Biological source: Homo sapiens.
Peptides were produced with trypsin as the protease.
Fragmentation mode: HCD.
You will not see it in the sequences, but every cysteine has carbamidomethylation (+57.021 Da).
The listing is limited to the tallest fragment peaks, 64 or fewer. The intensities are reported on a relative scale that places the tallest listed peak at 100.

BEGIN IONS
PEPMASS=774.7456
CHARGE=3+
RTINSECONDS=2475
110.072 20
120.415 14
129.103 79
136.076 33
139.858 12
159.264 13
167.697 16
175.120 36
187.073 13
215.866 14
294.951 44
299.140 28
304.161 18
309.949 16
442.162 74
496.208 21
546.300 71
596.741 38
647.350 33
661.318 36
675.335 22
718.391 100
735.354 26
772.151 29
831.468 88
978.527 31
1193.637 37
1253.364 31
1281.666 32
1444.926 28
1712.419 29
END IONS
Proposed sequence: KKATSEIFHSQSFLATGSNLR (high, 90%)
Modifications: none
Molecular formula: C102H164N30O32
Precursor error: +0.9 ppm
Cleavages seen: 8 of 20
Species: Homo sapiens
Neutral mass: 2321.215 Da
Residues the ladder does not order: A3-S10, Q11-S12, G17-L20
Fragment annotation: 110.07 immonium H | 129.10 b2++ | 175.12 y1 | 546.30 y5 | 647.35 y6 | 718.39 y7 | 831.47 y8 | 978.53 y9 | 1193.64 y11